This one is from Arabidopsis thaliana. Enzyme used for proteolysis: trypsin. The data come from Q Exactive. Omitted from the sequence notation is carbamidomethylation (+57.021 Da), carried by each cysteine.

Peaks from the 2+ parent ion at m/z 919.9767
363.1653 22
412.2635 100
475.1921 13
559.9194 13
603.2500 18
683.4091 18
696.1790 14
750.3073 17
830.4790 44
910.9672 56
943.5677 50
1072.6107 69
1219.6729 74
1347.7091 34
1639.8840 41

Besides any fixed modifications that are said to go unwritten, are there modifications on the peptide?
No, nothing to report.

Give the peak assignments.
363.17 -> b3; 412.26 -> y4; 603.25 -> b5-NH3; 683.41 -> y7; 750.31 -> b6-NH3; 830.48 -> y8; 910.97 -> precursor-H2O++; 943.57 -> y9; 1072.61 -> y10; 1219.67 -> y11; 1347.71 -> y12

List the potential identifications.
1) QAYEQFEIFTGLPAPK	confident

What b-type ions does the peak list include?
b3.